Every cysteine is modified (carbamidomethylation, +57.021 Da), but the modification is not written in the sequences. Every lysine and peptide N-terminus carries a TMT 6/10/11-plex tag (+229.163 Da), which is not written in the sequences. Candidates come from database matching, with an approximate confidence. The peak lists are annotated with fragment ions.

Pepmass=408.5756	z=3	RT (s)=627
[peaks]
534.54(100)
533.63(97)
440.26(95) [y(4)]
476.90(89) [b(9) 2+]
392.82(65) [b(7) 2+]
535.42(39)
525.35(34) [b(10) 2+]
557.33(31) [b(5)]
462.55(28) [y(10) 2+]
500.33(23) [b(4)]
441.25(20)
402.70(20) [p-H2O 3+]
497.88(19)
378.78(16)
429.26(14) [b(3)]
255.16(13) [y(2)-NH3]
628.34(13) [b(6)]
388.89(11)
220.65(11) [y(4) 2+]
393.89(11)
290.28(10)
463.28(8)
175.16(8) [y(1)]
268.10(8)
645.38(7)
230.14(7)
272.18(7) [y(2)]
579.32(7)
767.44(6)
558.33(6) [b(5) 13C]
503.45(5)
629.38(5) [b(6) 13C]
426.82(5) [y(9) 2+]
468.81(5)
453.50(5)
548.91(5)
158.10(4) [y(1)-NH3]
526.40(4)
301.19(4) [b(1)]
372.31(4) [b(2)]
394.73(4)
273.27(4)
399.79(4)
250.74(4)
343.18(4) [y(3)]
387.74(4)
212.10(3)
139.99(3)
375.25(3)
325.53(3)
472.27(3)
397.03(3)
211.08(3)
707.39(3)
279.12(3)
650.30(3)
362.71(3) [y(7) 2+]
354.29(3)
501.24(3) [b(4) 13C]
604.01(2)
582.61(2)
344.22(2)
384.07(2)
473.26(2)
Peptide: AAGAGARPAPR
Match confidence: 0.99
Other candidates: nothing close
Formula: C49[13C]4H91N18[15N]O14; Calculated monoisotopic mass: 1222.7097 Da; Error: -3.9 ppm; Backbone bonds with an ion: 10 of 10; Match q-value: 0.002; Protein match: Cholinephosphotransferase 1 (Chpt1, Q8C025); Organism: Mus musculus; Order taken from the database: none

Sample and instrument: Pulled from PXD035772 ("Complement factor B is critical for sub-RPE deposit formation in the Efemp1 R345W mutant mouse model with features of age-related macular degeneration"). The sample was sourced from Mus musculus. Peptides were produced with trypsin as the protease. The peptide ions were fragmented by CID; the mass spectrometer was Orbitrap Fusion Lumos. Fragment masses are of low resolution, good to about 0.5 m/z.